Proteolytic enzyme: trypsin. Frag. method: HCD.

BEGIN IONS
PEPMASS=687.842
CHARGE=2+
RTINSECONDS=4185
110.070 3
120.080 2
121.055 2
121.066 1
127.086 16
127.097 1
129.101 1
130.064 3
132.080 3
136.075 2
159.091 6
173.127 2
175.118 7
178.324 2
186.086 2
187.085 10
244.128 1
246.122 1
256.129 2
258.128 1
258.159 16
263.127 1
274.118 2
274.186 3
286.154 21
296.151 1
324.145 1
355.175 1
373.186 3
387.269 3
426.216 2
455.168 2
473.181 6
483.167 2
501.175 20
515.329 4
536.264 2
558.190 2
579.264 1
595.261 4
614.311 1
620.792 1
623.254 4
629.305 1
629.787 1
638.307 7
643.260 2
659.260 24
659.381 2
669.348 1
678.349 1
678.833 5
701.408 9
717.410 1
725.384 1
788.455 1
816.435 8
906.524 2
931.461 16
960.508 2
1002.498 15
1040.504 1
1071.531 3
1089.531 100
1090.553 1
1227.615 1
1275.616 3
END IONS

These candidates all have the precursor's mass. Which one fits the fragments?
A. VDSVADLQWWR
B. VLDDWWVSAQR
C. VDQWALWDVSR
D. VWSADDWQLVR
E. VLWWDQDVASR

D
Number of matched b and y ions: 3 for A, 4 for B, 3 for C, 13 for D and 3 for E.

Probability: 99%
Marked peaks: y9 at 1089.531, b2 at 286.154, a2 at 258.159, y7 at 931.461, y8 at 1002.498, y5 at 701.408, y6 at 816.435, y10²⁺ at 638.307, y1 at 175.118, W immonium at 159.091, parent-H2O²⁺ at 678.833, y4 at 515.329, y3 at 387.269, y10 at 1275.616, b3 at 373.186, y2 at 274.186, b4-H2O at 426.216, y9-H2O²⁺ at 536.264, internal WS at 274.118, b3-H2O at 355.175, y10-H2O²⁺ at 629.305, internal WS-CO at 246.122